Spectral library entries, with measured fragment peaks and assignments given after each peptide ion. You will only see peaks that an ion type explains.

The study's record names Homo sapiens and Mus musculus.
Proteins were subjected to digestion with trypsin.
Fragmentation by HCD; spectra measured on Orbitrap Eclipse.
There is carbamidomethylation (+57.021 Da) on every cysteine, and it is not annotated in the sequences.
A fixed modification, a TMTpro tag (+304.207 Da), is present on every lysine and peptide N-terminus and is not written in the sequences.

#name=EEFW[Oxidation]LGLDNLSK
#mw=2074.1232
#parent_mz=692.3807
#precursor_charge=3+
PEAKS
120.081 [481] (immonium F)
305.215 [321] (whole tag)
434.257 [114] (b1)
451.320 [1000] (y1)
538.352 [304] (y2)
563.299 [305] (b2)
682.373 [110] (a3)
710.368 [315] (b3)
912.441 [190] (b4)
END
Conf.: fairly high, 90%

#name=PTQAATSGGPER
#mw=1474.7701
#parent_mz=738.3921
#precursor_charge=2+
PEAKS
175.119 [1000] (y1)
305.214 [536] (whole tag)
384.188 [383] (y3-17)
441.210 [182] (y4-17)
458.236 [188] (y4)
503.314 [214] (b2)
515.257 [226] (y5)
602.291 [212] (y6)
631.373 [351] (b3)
702.411 [244] (b4)
703.337 [178] (y7)
773.448 [269] (b5)
774.374 [239] (y8)
845.411 [339] (y9)
END
Conf.: high, 99%